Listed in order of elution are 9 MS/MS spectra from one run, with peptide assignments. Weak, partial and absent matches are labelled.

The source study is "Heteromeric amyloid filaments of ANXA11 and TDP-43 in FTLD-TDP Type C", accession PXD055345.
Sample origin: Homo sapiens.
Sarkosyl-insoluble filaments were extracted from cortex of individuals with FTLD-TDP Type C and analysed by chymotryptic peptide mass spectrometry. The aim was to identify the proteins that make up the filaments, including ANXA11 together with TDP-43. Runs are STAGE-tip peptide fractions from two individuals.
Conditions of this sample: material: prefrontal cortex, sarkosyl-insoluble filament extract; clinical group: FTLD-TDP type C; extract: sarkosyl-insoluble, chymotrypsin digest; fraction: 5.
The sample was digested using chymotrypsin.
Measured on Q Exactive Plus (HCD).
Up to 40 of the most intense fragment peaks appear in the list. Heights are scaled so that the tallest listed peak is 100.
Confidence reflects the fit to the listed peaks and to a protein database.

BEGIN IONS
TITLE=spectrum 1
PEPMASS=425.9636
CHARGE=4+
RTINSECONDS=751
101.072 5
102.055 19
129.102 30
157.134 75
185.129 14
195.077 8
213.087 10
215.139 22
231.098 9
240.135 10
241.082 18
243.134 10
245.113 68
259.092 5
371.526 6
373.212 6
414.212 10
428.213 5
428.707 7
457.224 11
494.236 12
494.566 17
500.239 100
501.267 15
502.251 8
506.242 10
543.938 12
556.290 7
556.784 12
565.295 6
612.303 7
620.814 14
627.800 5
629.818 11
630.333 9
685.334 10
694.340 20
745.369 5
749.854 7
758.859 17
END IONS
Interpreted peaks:
y2+	245.113
y3+	373.212
y4+	502.251
y6+	745.369
y8++	501.267
y9++	565.295
y10++	629.818
y11++	694.340
y12++	758.859
y12+++	506.242
y13+++	543.938
b2+	185.129
y7-H2O++	428.213
y7-NH3++	428.707
y9-H2O++	556.290
y9-NH3++	556.784
y10-H2O++	620.814
y11-H2O++	685.334
y12-H2O++	749.854
a2+	157.134
int. LE-CO	215.139
int. EE-CO	231.098
int. EE-H2O	241.082
int. LE	243.134
int. EE	259.092
immonium Q	101.072
immonium E	102.055
Interpretation: ALEEEQKQDKEKPE
Probability correct: 99%
Monoisotopic mass: 1699.8265 Da
Intensity explained: 64%
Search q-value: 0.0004
Observed mass: 1699.825 Da
Stretches of unproven order: K7-Q8, D9-K10, P13-E14

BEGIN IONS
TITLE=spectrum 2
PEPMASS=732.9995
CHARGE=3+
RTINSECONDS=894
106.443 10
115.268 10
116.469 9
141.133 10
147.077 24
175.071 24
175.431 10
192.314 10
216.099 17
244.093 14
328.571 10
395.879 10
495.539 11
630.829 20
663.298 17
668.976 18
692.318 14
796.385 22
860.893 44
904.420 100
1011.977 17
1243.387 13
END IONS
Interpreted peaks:
y12++	630.829
y15++	796.385
y16++	860.893
y17++	904.420
y19++	1011.977
b2+	175.071
b3-H2O+	244.093
a2+	147.077
int. SQ	216.099
Interpretation: SSSQSEESDLGEGGKKRESEA
Probability correct: 90%
Monoisotopic mass: 2195.9778 Da
Intensity explained: 65%
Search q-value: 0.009
Observed mass: 2195.977 Da
Stretches of unproven order: S3-Q4, E7-D9, L10-A21

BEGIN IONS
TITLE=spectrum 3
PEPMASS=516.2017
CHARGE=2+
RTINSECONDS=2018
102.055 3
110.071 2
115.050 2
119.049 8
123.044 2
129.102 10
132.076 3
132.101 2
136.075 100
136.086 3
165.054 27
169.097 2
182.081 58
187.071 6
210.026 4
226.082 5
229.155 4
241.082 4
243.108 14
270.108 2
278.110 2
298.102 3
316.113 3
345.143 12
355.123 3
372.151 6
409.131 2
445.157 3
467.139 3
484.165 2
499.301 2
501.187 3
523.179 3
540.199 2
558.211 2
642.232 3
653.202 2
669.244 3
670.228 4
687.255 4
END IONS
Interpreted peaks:
y1+	182.081
y2+	345.143
b2+	243.108
b3+	372.151
b4+	501.187
b5+	558.211
b6+	687.255
y5-H2O+	642.232
b2-NH3+	226.082
b3-NH3+	355.123
b4-NH3+	484.165
b5-H2O+	540.199
b6-H2O+	669.244
b6-NH3+	670.228
int. EG	187.071
int. EEG-H2O	298.102
int. EEG	316.113
int. EEGE	445.157
immonium E	102.055
immonium Y	136.075
Interpretation: NQEEGEYY
Probability correct: 99%
Monoisotopic mass: 1030.3880 Da
Intensity explained: 73%
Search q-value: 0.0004
Observed mass: 1030.389 Da
Stretches of unproven order: N1-Q2

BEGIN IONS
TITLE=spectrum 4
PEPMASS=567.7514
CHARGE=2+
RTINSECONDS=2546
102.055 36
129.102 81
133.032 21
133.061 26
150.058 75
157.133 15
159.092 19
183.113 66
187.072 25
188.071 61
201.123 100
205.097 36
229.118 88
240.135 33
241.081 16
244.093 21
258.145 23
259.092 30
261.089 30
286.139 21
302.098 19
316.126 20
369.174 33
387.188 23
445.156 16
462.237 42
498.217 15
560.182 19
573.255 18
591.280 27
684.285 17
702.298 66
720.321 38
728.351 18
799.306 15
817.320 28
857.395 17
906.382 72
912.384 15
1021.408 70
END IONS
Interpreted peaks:
y1+	205.097
y3+	462.237
y4+	591.280
y5+	720.321
y7+	906.382
y8+	1021.408
b2+	229.118
b3+	286.139
y2-H2O+	316.126
b8-H2O+	912.384
a2+	201.123
a3+	258.145
int. GE	187.072
int. EE-H2O	241.081
int. EE	259.092
int. DGE	302.098
int. EEK-H2O	369.174
int. EEK	387.188
int. GEEE	445.156
immonium E	102.055
immonium W	159.092
Interpretation: LDGEEEKEW
Probability correct: 99%
Monoisotopic mass: 1133.4877 Da
Intensity explained: 55%
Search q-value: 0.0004
Observed mass: 1133.488 Da
Stretches of unproven order: K7-E8

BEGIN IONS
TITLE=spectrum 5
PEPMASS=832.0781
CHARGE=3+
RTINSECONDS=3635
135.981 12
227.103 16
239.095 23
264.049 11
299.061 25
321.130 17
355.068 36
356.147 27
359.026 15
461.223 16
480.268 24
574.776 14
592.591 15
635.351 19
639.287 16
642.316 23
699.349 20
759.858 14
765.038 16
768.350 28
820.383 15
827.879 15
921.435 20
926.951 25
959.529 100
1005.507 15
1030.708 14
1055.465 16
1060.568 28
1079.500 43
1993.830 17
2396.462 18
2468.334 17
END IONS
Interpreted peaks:
y5+	635.351
y8+	959.529
y8++	480.268
y9+	1060.568
y16++	926.951
b6+	642.316
b10+	1079.500
b14++	768.350
y12-H2O++	699.349
b17-H2O++	921.435
int. EP	227.103
Interpretation: TGPTERPPNEPEETPVQRPSLY
Probability correct: 60%
Competing matches: something unlisted (40%)
Observed mass: 2493.212 Da

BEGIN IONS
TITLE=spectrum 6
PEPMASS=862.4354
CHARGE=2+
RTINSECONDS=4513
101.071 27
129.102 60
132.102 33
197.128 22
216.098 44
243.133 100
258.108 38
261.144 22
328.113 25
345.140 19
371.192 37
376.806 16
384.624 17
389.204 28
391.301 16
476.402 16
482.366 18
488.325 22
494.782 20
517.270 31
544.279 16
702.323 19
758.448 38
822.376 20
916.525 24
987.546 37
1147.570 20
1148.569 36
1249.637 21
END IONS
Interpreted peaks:
y1+	132.102
y2+	261.144
y3+	389.204
b4+	488.325
b7+	758.448
b9+	916.525
b10+	987.546
b11+	1147.570
y2-H2O+	243.133
y3-H2O+	371.192
int. SQ	216.098
int. QE	258.108
int. SQE	345.140
immonium Q	101.071
Interpretation: KIFVGNVSAAC(cam)TSQEL
Probability correct: 99%
Monoisotopic mass: 1722.8611 Da
Intensity explained: 58%
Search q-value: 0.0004
Observed mass: 1722.856 Da
Stretches of unproven order: K1-V4, G5-V7, S8-A9, T12-S13

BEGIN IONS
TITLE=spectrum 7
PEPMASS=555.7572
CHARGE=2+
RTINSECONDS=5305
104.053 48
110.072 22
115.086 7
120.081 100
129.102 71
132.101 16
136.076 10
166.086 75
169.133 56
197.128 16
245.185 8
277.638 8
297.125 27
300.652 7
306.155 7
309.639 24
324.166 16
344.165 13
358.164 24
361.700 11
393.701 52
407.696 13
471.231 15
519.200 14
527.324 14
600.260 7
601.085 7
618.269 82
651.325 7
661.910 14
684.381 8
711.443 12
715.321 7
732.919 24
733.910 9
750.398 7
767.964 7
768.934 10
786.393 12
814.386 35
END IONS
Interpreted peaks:
y1+	166.086
y2+	297.125
b3+	324.166
b4+	471.231
b5+	618.269
b5++	309.639
b6+	715.321
b6++	358.164
b7+	814.386
b7++	407.696
b3-H2O+	306.155
b5-H2O+	600.260
b6-CH4SO+	651.325
a7+	786.393
int. PV-CO	169.133
int. PV	197.128
int. M(ox)PV	344.165
int. SHFM(ox)	519.200
immonium M	104.053
immonium H	110.072
immonium F	120.081
Interpretation: VSHFM(ox)PVMF
Probability correct: 99%
Monoisotopic mass: 1109.5038 Da
Intensity explained: 67%
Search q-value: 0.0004
Observed mass: 1109.500 Da
Stretches of unproven order: V1-H3

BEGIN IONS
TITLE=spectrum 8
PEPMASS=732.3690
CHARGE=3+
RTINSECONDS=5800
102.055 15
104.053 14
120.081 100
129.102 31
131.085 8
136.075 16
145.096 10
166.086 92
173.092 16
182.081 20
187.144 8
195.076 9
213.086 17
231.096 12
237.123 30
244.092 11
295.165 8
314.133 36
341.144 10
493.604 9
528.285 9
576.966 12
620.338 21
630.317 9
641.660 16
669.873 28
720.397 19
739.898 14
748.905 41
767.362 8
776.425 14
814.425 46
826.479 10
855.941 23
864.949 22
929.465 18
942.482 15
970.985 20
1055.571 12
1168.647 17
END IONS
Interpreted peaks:
y1+	166.086
y2+	237.123
b7+	826.479
b11++	620.338
b12++	669.873
b13++	720.397
b14++	748.905
b15++	814.425
b16++	864.949
b17++	929.465
b14-H2O++	739.898
b16-H2O++	855.941
b18-H2O++	970.985
int. TA-CO	145.096
int. TA	173.092
int. TE-H2O	213.086
int. TE	231.096
int. DQ	244.092
immonium E	102.055
immonium M	104.053
immonium F	120.081
Interpretation: KDVDRIVGLDQVTGMTETAF
Probability correct: 99%
Monoisotopic mass: 2194.0940 Da
Intensity explained: 68%
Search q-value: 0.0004
Observed mass: 2194.085 Da
Stretches of unproven order: K1-V7, G8-Q11

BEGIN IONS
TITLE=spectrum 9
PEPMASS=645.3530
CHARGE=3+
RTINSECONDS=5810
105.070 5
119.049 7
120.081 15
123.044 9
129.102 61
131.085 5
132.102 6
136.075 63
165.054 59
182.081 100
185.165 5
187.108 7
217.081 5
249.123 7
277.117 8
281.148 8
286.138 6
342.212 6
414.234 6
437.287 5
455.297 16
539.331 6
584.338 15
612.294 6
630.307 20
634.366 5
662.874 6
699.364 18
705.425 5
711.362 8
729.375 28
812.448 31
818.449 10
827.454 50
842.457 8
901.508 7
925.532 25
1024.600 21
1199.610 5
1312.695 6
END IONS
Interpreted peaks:
y1+	182.081
y2+	281.148
b4+	342.212
b5+	455.297
b6+	584.338
b7+	699.364
b8+	812.448
b9+	925.532
b10+	1024.600
b12++	634.366
b13++	662.874
b16++	827.454
b5-H2O+	437.287
b16-H2O++	818.449
int. TD	217.081
int. DGL	286.138
int. KDGL	414.234
immonium Y	136.075
Interpretation: GGVKLEDLIVKDGLTDVY
Probability correct: 99%
Monoisotopic mass: 1933.0408 Da
Intensity explained: 58%
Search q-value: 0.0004
Observed mass: 1933.037 Da
Stretches of unproven order: G1-K4, K11-D12, L14-D16